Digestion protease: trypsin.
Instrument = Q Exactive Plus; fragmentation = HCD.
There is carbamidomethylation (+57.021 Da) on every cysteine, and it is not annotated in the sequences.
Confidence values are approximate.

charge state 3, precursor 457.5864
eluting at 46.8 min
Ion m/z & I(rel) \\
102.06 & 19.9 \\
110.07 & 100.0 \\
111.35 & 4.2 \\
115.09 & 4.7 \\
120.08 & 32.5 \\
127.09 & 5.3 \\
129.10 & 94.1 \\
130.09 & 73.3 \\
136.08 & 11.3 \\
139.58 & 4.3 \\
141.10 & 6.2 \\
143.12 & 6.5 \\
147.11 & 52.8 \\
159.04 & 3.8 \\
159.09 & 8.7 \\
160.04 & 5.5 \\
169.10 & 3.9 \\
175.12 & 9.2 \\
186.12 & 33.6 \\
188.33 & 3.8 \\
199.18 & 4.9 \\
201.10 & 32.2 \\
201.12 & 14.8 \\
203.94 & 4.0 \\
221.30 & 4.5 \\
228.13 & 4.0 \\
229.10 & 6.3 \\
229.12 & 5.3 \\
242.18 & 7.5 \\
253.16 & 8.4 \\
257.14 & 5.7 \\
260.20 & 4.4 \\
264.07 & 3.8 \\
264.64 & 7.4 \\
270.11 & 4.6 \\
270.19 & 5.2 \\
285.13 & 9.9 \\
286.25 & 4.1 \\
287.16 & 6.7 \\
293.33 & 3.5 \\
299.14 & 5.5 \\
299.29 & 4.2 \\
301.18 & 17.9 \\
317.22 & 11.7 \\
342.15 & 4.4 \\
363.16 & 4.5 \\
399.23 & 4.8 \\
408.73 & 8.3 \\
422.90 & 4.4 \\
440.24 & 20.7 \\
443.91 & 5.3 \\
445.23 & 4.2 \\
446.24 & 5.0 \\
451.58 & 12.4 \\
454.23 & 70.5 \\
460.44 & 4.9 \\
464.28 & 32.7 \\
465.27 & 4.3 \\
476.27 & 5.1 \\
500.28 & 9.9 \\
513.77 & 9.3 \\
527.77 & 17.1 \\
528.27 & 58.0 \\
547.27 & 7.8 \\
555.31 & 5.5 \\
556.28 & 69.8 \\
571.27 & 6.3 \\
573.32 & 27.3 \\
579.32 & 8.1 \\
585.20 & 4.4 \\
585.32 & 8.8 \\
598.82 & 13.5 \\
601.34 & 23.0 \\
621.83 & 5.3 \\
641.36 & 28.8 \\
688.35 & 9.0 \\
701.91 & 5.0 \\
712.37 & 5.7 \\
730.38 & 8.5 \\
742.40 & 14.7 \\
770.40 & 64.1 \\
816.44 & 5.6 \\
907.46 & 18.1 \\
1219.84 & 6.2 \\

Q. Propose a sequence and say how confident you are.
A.
  IREEIEHFGIK - firm

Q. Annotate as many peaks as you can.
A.
mz,ion
102.06,immonium E
110.07,immonium H
120.08,immonium F
127.09,b2-NH3++
129.10,y1-H2O+
130.09,y1-NH3+
147.11,y1+
242.18,y2-H2O+
253.16,b2-NH3+
257.14,internal HF-CO
260.20,y2+
264.64,b4++
270.19,b2+
285.13,internal HF
301.18,y5++
317.22,y3+
342.15,internal HFG
399.23,b3+
445.23,b7-H2O++
451.58,parent-H2O+++
454.23,b7++
464.28,y4+
500.28,a4+
527.77,b8++
528.27,b4+
547.27,b9-H2O++
556.28,b9++
601.34,y5+
641.36,b5+
712.37,y6-H2O+
730.38,y6+
742.40,a6+
770.40,b6+
907.46,b7+